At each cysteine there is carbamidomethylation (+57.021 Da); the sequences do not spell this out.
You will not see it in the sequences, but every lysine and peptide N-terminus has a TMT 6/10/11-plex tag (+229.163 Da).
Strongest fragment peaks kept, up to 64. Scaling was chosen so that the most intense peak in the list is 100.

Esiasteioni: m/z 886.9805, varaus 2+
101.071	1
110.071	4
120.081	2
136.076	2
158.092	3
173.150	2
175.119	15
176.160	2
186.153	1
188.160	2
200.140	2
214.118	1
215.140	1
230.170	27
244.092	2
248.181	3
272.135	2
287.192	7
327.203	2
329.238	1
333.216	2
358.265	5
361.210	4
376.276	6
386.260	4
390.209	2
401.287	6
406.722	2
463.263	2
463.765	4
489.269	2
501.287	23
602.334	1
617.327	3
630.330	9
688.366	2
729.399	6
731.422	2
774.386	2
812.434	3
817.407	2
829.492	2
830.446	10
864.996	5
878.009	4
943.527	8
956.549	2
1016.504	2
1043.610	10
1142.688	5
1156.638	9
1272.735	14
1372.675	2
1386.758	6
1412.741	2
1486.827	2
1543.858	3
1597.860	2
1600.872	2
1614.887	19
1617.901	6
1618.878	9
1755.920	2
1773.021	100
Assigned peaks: 101.071: immonium Q; 158.092: y1-NH3; 175.119: y1; 230.170: intact tag; 333.216: a1; 361.210: b1; 401.287: y3; 489.269: b2; 617.327: b3; 688.366: b4; 817.407: b5; 956.549: y8; 1016.504: b7; 1156.638: y10; 1372.675: b10; 1412.741: y12
Call: MQQAEQALQDILR (high, 90%)
Calculated mass: 1771.9454 Da; Bond coverage: 8 of 12; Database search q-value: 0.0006; Source protein: Laminin subunit gamma-2 (LAMC2, Q13753); Measured neutral mass: 1771.946 Da

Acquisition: The sample was obtained from Homo sapiens. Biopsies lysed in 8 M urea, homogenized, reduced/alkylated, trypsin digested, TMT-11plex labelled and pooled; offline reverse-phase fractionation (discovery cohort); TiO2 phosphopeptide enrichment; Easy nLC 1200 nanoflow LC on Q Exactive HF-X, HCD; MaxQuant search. Recorded for this sample: material: esophageal biopsy; multiplexed: Barrett's esophagus, paired adjacent normal and non-Barrett's control biopsies. The digest was prepared with trypsin. Tandem mass spectra were obtained on Q Exactive HF-X. Fragments with a clear isotope pattern were recalculated as singly charged ions.